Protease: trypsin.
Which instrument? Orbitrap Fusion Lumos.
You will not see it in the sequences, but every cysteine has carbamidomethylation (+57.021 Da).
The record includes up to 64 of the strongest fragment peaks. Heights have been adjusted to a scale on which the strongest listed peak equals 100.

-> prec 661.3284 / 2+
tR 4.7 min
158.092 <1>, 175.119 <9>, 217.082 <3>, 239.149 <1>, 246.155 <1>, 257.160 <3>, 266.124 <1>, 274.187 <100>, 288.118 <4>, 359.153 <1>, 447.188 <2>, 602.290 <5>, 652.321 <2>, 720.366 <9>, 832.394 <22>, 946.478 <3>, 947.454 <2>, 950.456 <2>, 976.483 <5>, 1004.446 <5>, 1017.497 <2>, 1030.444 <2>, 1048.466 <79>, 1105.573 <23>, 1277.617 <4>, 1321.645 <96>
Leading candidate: TDAASRPYADVR
Confidence: firm
Runners-up: -
Elemental formula: C55H88N18O20
Calculated monoisotopic mass: 1320.6422 Da
Precursor mass error: +0.0 ppm
Share of listed intensity explained: 88%
Observed mass: 1320.642 Da
Order not fixed by the main ion series: T1-D2, S5-R6, P7-D10
Assigned peaks: 175.12 -> y1, 274.19 -> y2, 720.37 -> y6, 1105.57 -> y10, 217.08 -> b2, 288.12 -> b3, 359.15 -> b4, 602.29 -> b6, 1048.47 -> b10, 158.09 -> y1-NH3, 257.16 -> y2-NH3, 946.48 -> y8-NH3, 652.32 -> precursor-H2O++, 1321.65 -> precursor, 447.19 -> int PYAD